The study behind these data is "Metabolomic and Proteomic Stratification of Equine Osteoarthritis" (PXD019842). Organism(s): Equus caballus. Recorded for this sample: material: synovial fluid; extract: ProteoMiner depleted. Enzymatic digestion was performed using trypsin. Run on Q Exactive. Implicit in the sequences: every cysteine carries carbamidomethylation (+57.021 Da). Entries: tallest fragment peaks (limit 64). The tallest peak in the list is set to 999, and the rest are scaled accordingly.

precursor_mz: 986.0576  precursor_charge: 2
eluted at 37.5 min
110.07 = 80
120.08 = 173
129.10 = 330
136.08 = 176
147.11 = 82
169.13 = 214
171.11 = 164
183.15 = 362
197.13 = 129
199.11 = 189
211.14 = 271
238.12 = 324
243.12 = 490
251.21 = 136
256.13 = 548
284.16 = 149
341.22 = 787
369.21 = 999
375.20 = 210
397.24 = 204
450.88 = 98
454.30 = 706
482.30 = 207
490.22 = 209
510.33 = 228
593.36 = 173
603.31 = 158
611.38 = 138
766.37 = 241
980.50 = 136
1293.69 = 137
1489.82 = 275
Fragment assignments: 147.11 = y1 | 375.20 = y3 | 490.22 = y4 | 603.31 = y5 | 766.37 = y6 | 980.50 = y8 | 1489.82 = y13 | 211.14 = b2 | 369.21 = b4 | 482.30 = b5 | 129.10 = y1-18 | 183.15 = a2 | 341.22 = a4 | 454.30 = a5 | 238.12 = internal-PTG-18 | 256.13 = internal-PTG | 284.16 = internal-PVS | 397.24 = internal-LPVS | 510.33 = internal-PVSLL | 611.38 = internal-PVSLLT | 136.08 = Y immonium
Best candidate: LPTGLPVSLLTLYLDNNK - near certain, 99%
Elemental formula: C91H151N21O27 | Mass error: -4.1 ppm | Taxon: Equus caballus | Order not shown by the fragments: L1-P2, T3-G4, P6-L10, T11-L12